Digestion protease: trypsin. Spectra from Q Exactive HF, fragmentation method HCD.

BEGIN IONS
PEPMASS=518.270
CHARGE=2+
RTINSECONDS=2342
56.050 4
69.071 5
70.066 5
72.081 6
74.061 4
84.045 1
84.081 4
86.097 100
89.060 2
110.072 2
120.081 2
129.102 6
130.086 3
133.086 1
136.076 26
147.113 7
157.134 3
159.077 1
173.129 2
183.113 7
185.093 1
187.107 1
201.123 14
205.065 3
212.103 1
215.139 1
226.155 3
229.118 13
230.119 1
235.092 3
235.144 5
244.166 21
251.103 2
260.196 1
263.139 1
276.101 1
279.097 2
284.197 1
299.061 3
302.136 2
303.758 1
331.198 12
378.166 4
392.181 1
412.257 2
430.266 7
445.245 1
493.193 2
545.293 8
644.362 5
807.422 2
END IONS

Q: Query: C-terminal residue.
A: The residue is lysine (K).

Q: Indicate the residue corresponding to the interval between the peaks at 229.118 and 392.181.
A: The match is tyrosine (Y): gap 163.063, residue mass 163.063.

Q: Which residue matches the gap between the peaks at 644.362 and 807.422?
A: Measured gap 163.060 versus residue mass 163.063: a match to tyrosine (Y).

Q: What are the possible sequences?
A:
1) IDYVDVSPK: 99%

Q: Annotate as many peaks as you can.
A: 86.097 immonium L/I, 136.076 immonium Y, 244.166 y2, 201.123 a2, 229.118 b2, 331.198 y3, 545.293 y5, 147.113 y1, 430.266 y4, 72.081 immonium V, 129.102 y1-H2O, 235.144 internal YV-CO, 70.066 immonium P, 644.362 y6, 84.081 immonium K-NH3, 378.166 internal DYV, 226.155 y2-H2O, 130.086 y1-NH3, 807.422 y7, 251.103 internal DY-CO, 493.193 internal DYVD, 279.097 internal DY, 302.136 internal DVS, 412.257 y4-H2O, 392.181 b3, 263.139 internal YV, 187.107 internal VS, 185.093 internal SP

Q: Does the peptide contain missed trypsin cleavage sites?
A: The peptide contains none.